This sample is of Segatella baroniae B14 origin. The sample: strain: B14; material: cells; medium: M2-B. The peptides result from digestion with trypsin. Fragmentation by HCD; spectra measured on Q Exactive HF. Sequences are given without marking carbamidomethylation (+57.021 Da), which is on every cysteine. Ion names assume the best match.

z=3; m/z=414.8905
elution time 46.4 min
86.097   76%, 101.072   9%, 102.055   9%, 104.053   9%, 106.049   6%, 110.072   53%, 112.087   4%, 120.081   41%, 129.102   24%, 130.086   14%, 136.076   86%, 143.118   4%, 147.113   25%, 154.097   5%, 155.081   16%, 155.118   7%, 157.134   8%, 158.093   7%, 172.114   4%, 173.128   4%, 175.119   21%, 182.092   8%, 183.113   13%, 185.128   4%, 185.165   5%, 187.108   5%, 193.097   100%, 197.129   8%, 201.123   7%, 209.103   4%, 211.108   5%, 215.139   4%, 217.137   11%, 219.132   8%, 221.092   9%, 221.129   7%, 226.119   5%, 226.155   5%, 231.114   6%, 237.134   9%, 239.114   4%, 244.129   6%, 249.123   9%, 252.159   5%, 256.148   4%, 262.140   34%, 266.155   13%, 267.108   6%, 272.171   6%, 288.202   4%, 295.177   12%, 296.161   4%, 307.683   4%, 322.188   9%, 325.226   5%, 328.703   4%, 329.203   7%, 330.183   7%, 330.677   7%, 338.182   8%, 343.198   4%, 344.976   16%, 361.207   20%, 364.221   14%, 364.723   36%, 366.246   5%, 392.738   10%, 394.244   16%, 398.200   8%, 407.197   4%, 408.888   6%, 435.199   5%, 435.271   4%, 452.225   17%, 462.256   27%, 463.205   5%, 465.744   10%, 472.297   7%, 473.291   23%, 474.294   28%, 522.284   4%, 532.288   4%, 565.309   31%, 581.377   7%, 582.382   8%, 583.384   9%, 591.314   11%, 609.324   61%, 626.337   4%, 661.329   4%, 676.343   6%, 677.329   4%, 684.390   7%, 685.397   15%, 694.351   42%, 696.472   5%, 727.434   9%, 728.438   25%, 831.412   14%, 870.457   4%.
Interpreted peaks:
  175.119 y1 +R
  338.182 y2 +Y
  452.225 y3 +N
  565.309 y4 +L
  694.351 y5 +E
  831.412 y6 +H
  465.744 y7^2 +V
  522.284 y8^2 +L
  158.093 y1-NH3
  435.199 y3-NH3
  676.343 y5-H2O
  677.329 y5-NH3
  182.092 b2-H2O
  295.177 b3-H2O
  296.161 b3-NH3
  394.244 b4-H2O
  532.288 b5-NH3
  266.155 b5-H2O^2
  661.329 b6-NH3
  330.677 b6-H2O^2
  101.072 a1
  408.888 parent-H2O^3
  86.097 imm(L/I)
  102.055 imm(E)
  110.072 imm(H)
  112.087 imm(R-NH3)
  136.076 imm(Y)
Possible identities:
* QALVHELNYR: 0.99
Calculated monoisotopic mass: 1241.6517 Da
Error: -1.6 ppm
Intensity explained: 36%
Bonds covered: 8 of 9
Protein: Uncharacterized protein (PBR_2047, D8DWL3)
Protein positions: 349-358
Species: Segatella baroniae
Residues whose order the peaks leave open: Q1-A2